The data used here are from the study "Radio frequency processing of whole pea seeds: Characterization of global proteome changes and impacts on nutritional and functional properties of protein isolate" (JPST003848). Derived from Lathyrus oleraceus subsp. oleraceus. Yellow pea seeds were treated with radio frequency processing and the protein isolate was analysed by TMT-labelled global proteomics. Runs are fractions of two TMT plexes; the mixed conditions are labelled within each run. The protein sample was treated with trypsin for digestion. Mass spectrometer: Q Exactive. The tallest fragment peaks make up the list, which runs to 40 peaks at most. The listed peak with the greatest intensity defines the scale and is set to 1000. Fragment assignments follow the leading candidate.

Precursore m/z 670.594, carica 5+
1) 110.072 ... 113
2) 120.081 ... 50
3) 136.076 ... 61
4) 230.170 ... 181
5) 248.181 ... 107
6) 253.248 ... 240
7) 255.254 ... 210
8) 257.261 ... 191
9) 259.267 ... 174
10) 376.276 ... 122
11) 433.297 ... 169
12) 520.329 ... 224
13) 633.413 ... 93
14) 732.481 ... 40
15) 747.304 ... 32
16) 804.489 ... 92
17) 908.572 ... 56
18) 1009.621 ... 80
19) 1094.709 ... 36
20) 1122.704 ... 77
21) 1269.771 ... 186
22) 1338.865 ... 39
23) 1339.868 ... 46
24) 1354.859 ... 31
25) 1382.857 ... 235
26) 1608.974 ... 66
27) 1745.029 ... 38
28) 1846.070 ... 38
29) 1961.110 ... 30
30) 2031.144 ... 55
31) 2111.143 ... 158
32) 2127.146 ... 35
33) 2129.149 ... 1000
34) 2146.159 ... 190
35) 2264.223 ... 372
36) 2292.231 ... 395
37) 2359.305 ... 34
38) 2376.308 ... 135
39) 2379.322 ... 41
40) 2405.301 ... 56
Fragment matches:
376.276  y1+
433.297  y2+
520.329  y3+
633.413  y4+
732.481  y5+
908.572  b4+
1009.621  b5+
1122.704  b6+
1269.771  b7+
1382.857  b8+
804.489  b10++
1745.029  b11+
1846.070  b12+
1961.110  b13+
2129.149  b15+
2292.231  b16+
2405.301  b17+
2111.143  b15-H2O+
1094.709  a6+
1354.859  a8+
2264.223  a16+
110.072  immonium H
120.081  immonium F
136.076  immonium Y
230.170  whole tag
Candidates, best first:
* [TMT6plex]-SK[TMT6plex]PHTIFLPQHTDAD[Dehydrated]YILVVLSGK[TMT6plex] 60%
* [TMT6plex]-SK[TMT6plex]PHTIFLPQHTD[Dehydrated]ADYILVVLSGK[TMT6plex] 20%
The site of the modification is ambiguous.